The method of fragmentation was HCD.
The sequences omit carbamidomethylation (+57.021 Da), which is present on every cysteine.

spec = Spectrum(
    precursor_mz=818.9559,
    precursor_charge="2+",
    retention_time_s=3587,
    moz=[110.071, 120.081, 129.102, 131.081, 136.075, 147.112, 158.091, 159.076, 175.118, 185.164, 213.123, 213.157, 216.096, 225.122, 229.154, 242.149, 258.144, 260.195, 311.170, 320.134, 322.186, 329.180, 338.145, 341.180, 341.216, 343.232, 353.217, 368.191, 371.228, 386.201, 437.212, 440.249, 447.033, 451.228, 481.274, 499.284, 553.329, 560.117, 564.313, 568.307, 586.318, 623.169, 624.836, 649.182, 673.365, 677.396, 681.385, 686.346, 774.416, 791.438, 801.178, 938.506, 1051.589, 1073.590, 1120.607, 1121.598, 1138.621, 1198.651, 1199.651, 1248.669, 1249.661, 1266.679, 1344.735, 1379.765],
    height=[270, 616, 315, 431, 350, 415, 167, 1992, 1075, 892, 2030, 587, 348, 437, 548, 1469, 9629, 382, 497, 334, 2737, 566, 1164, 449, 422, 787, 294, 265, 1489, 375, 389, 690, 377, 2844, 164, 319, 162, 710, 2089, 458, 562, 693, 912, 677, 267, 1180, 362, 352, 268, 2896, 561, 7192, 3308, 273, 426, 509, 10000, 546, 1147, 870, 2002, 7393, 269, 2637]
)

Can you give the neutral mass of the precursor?
Neutral mass = 2 × (m/z − 1.00728) = 1635.897 Da.

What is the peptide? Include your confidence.
SAVIQSLFNLLEFR (prob. 99%)

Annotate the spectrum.
120.081: imm F
131.081: a2
158.091: y1-NH3
159.076: b2
175.118: y1
185.164: VI-CO internal
213.157: VI internal
216.096: QS internal
242.149: IQ internal
258.144: b3
311.170: IQS-H2O internal
322.186: y2
329.180: IQS internal
341.216: VIQ internal
343.232: a4
353.217: b4-H2O
371.228: b4
451.228: y3
481.274: b5-H2O
499.284: b5
564.313: y4
568.307: b6-H2O
586.318: b6
624.836: y10-H2O++
677.396: y5
681.385: b7-H2O
774.416: y6-NH3
791.438: y6
938.506: y7
1051.589: y8
1073.590: b10
1120.607: y9-H2O
1121.598: y9-NH3
1138.621: y9
1248.669: y10-H2O
1249.661: y10-NH3
1266.679: y10
1379.765: y11

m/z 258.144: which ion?
That's b3 at m/z 258.144, in other words the first 3 residues (SAV), charge 1+.